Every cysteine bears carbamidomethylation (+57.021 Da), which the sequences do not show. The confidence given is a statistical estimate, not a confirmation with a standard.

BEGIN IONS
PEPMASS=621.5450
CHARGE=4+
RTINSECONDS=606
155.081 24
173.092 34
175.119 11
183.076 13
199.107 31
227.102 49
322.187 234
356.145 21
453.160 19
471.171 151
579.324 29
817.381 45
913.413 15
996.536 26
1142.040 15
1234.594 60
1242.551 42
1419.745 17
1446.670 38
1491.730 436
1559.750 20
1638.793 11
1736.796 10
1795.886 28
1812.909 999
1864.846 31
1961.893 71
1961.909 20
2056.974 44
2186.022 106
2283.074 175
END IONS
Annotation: 175.119 y1 +R; 322.187 y2 +F; 817.381 y7; 1234.594 y10 +NFR; 1446.670 y12 +PD; 1559.750 y13 +L; 1812.909 y15 +PR; 2056.974 y17 +ED; 2186.022 y18 +E; 2283.074 y19 +P; 1142.040 y19++; 1795.886 y15-NH3; 183.076 b2-H2O; 173.092 a2; 155.081 internal PG; 199.107 internal PE-CO; 227.102 internal PE; 356.145 internal PEE; 471.171 internal PEED; 579.324 internal PRLPD
Putative IDs: {"EAPEEDPRLPDNFRPPGEDFR": "secure, 99%"}
Chemical formula: C108H159N31O37
Bond coverage: 10 of 20
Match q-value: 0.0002
Observed mass: 2482.151 Da

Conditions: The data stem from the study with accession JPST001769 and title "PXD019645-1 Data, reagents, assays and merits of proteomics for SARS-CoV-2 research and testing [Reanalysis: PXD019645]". The data also served to build spectral libraries for DIA and PRM assays of SARS-CoV-2 proteins. The digesting enzyme was trypsin. Note that the instrument was Orbitrap Fusion Lumos.